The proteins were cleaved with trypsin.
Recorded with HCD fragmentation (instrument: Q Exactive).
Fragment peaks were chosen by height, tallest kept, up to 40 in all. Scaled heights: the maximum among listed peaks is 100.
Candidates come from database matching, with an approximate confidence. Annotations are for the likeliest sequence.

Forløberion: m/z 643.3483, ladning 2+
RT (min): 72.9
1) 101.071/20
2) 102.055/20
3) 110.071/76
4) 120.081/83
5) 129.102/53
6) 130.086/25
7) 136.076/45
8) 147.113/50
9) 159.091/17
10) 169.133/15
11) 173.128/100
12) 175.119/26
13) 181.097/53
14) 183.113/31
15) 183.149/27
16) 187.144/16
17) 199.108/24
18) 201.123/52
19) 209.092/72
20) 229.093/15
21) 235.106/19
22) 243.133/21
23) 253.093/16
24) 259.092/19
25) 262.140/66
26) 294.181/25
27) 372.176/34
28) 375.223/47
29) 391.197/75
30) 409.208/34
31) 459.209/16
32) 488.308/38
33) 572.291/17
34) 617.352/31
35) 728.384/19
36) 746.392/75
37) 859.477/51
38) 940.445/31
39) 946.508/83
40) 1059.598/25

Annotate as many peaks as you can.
{"147.113": "y1+ +K", "262.140": "y2+ +D", "375.223": "y3+ +L", "488.308": "y4+ +L", "617.352": "y5+ +E", "746.392": "y6+ +E", "859.477": "y7+ +L", "946.508": "y8+ +S", "1059.598": "y9+ +L", "129.102": "y1-H2O+", "130.086": "y1-NH3+", "728.384": "y6-H2O+", "209.092": "b2-H2O+", "409.208": "b4-H2O+", "102.055": "a1+", "199.108": "a2+", "173.128": "internal LS-CO", "183.113": "internal LS-H2O", "201.123": "internal LS", "243.133": "internal LE", "259.092": "internal EE", "372.176": "internal LEE", "459.209": "internal SLEE"}

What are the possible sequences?
EPLSLEELLDK
Conf.: 0.99

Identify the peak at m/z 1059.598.
The ion y9+ gives the peak at m/z 1059.598; it corresponds to the last 9 residues (LSLEELLDK), charge 1+.

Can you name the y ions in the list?
y1, y2, y3, y4, y5, y6, y7, y8 and y9.